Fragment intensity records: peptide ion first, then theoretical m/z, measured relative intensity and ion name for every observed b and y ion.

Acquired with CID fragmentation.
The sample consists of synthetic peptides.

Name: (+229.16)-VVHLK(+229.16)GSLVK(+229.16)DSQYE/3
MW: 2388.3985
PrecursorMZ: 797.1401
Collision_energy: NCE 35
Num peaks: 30
311.124 12 y2
329.239 50 b1
428.307 37 b2
518.358 75 b5++
526.214 12 y4
546.868 19 b6++
565.366 37 b3
590.384 37 b7++
641.241 6 y5
646.926 31 b8++
649.346 19 y9++
677.856 12 y10++
678.450 37 b4
696.461 75 b9++
856.485 75 y11++
875.090 19 b10++
913.027 87 y12++
932.603 44 b11++
976.119 6 b12++
981.557 100 y13++
998.499 44 y6
1031.091 75 y14++
1035.708 12 b5
1040.148 19 b13++
1097.568 31 y7
1121.680 12 b14++
1210.652 19 y8
1297.684 6 y9
1354.705 25 y10
1391.914 6 b9

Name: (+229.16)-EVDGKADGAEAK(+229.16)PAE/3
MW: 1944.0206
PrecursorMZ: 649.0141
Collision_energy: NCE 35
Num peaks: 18
316.150 22 y3
472.766 10 y7++
501.277 3 y8++
536.777 5 b9++
558.790 2 y9++
573.308 2 b3
594.309 3 y10++
601.299 12 b10++
630.330 4 b4
636.817 9 b11++
673.408 7 y4
686.867 2 y12++
744.445 7 y5
758.425 1 b5
815.446 100 b12++
873.488 6 y6
944.489 2 b7
1001.547 5 y8

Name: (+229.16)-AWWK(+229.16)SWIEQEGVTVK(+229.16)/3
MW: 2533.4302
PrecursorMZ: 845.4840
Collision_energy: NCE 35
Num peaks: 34
301.207 16 b1
366.744 1 y5++
376.276 63 y1
475.344 14 y2
487.287 10 b2
515.816 19 b4++
559.332 20 b5++
576.392 60 y3
616.358 9 y9++
652.371 47 b6++
673.366 10 b3
675.460 26 y4
709.398 58 y10++
732.482 63 y5
752.914 6 y11++
773.435 81 b8++
837.464 38 b9++
861.524 23 y6
901.985 100 b10++
930.496 74 b11++
931.543 28 y12++
980.030 73 b12++
989.583 23 y7
1024.583 19 y13++
1030.624 28 b4
1080.088 23 b14++
1117.656 27 b5
1118.625 27 y8
1231.710 12 y9
1303.735 2 b6
1416.819 7 b7
1417.789 4 y10
1504.821 4 y11
1545.862 5 b8

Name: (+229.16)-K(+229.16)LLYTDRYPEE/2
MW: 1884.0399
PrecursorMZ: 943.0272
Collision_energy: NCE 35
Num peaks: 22
374.156 5 y3
537.219 6 y4
539.357 2 b5++
587.428 30 b1
596.871 29 b6++
674.921 51 b7++
693.320 98 y5
700.512 15 b2
756.453 27 b8++
804.979 9 b9++
808.347 6 y6
813.596 23 b3
869.501 100 b10++
909.395 12 y7
976.660 12 b4
1072.458 16 y8
1077.707 6 b5
1185.542 12 y9
1192.734 100 b6
1298.626 24 y10
1348.835 4 b7
1511.899 2 b8

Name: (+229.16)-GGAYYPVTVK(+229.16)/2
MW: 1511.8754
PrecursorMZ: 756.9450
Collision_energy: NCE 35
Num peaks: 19
287.192 4 b1
344.213 7 b2
376.276 36 y1
386.760 9 y5++
415.250 19 b3
475.344 18 y2
576.392 31 y3
578.314 60 b4
675.460 4 y4
741.377 90 b5
772.513 100 y5
838.430 5 b6
935.576 38 y6
937.498 19 b7
1038.546 18 b8
1098.640 19 y7
1137.614 15 b9
1169.677 4 y8
1226.698 5 y9

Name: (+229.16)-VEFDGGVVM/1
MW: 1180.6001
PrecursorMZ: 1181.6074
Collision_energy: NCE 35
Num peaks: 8
458.281 12 b2
577.265 3 y6
605.350 9 b3
720.377 84 b4
777.398 8 b5
834.419 50 b6
933.488 99 b7
1032.556 100 b8

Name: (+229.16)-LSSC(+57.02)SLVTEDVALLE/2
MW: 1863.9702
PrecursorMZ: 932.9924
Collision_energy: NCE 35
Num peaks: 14
343.254 8 b1
445.266 15 y4
659.361 15 y6
788.404 15 y7
877.465 46 b6
889.451 54 y8
976.534 100 b7
988.520 8 y9
1077.581 8 b8
1206.624 31 b9
1321.651 15 b10
1420.719 23 b11
1491.756 31 b12
1604.840 15 b13

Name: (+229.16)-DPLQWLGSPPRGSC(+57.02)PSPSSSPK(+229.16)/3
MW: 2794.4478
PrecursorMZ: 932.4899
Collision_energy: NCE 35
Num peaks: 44
345.197 17 b1
376.276 7 y1
416.242 2 y6++
473.328 16 y2
555.334 5 b3
560.361 4 y3
588.300 1 y9++
647.393 3 y4
683.393 12 b4
734.425 3 y5
738.377 4 y12++
767.422 1 b12++
786.904 6 y13++
810.938 2 b13++
831.477 13 y6
835.430 31 y14++
869.472 13 b5
878.946 28 y15++
890.954 10 b14++
907.457 34 y16++
918.509 3 y7
963.999 26 y17++
982.556 14 b6
1015.562 8 y8
1031.522 1 b17++
1039.577 7 b7
1057.039 19 y18++
1075.039 2 b18++
1118.555 4 b19++
1121.068 11 y19++
1126.609 13 b8
1162.071 13 b20++
1175.593 3 y9
1177.610 3 y20++
1210.597 5 b21++
1223.662 2 b9
1226.136 100 y21++
1262.625 2 y10
1319.646 28 y11
1320.715 27 b10
1620.870 2 b13
1669.853 3 y14
1780.900 1 b14
1813.906 2 y16

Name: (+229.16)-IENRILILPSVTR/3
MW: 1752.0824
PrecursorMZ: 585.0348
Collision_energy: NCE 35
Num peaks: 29
175.119 3 y1
188.121 1 y3++
231.637 1 y4++
280.164 1 y5++
343.254 30 b1
371.724 13 b4++
375.235 5 y3
393.248 1 y7++
428.266 5 b5++
449.790 2 y8++
462.267 3 y4
472.297 29 b2
484.808 10 b6++
541.350 22 b7++
559.320 25 y5
597.892 9 b8++
641.404 57 y11++
646.419 2 b9++
672.404 10 y6
689.935 17 b10++
705.925 100 y12++
739.469 8 b11++
742.441 1 b4
785.488 7 y7
789.993 25 b12++
898.572 7 y8
1011.656 9 y9
1081.693 1 b7
1194.777 1 b8